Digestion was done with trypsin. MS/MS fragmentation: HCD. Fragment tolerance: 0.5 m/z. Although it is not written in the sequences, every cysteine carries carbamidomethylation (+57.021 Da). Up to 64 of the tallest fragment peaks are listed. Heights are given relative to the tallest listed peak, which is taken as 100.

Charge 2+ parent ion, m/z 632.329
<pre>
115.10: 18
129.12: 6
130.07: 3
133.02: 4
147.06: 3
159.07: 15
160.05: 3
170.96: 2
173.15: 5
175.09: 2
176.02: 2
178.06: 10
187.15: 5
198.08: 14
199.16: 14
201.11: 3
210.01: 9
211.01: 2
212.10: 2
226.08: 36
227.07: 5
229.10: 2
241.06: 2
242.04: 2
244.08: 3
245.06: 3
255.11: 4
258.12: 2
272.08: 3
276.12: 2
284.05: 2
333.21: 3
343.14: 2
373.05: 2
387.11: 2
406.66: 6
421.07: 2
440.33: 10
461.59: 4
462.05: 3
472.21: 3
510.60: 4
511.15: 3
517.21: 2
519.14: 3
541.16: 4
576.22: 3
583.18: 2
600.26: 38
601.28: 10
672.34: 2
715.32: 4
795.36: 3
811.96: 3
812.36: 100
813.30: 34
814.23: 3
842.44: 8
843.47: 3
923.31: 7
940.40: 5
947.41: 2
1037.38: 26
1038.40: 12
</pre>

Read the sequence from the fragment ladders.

The precursor ion (m/z 632.329, charge 2+) has a neutral mass of 1262.643 Da.

Starting from water plus a proton (19.018), the y series reads from the C-terminus:
y1 175.09: +156.07 = R
y2 272.08: +96.99 = P
y3 343.14: +71.06 = A
y4 440.33: +97.19 = P
y5 600.26: +159.93 = C(+57.02)
y6 715.32: +115.06 = D
y7 812.36: +97.04 = P
y8 940.40: +128.04 = K/Q
y9 1037.38: +96.98 = P
From: last y ion; to: whole peptide (MH+); difference: 226.27 = a gap that may be E + P, or L/I + L/I (this step gives no order)

These singly charged ions give only part of the sequence: <226.27>P(K/Q)PDCPAPR.

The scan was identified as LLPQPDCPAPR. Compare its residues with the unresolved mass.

The gap of 226.27 is LL, calculated 226.168.
Its calculated mass is 1262.644 Da, and the precursor gives 1262.643.

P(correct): 99%
Labelled peaks:
175.09	y1
199.16	a2
255.11	y2-NH3
272.08	y2
343.14	y3
406.66	y7++
440.33	y4
583.18	y5-NH3
600.26	y5
601.28	y5 13C
715.32	y6
795.36	y7-NH3
812.36	y7
813.30	y7 13C
923.31	y8-NH3
940.40	y8
1037.38	y9
1038.40	y9 13C